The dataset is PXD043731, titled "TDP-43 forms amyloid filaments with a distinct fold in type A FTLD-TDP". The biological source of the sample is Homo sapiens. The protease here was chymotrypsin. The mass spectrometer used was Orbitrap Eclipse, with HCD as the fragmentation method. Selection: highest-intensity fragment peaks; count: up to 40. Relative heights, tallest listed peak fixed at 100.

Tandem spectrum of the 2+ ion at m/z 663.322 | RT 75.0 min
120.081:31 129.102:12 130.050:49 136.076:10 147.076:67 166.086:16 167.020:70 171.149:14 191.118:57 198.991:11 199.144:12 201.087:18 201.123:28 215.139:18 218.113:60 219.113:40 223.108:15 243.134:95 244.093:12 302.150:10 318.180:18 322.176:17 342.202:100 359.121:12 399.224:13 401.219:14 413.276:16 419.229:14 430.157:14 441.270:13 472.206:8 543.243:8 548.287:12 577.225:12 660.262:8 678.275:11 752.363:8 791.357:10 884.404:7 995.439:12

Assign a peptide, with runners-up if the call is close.
1) AFVTFADDQIAQ (0.99)

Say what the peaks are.
- y1, 147.076
- y2, 218.113
- a2, 191.118
- y1-NH3, 130.050
- b2, 219.113
- imm(F), 120.081
- internal VT, 201.123
- b3, 318.180
- y2-NH3, 201.087
- internal ADDQ, 430.157
- b4-H2O, 401.219
- b4, 419.229
- b9, 995.439
- internal DQ, 244.093
- b5-H2O, 548.287
- internal DDQ, 359.121
- internal DDQI, 472.206
- b7, 752.363

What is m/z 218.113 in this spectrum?
m/z 218.113 corresponds to y2, i.e. the last 2 residues (AQ), charge 1+.

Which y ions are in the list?
y1 and y2.

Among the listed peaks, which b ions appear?
b2, b3, b4, b7 and b9.

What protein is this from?
TAR DNA-binding protein 43 (TARDBP, Q13148), residues 230 to 241.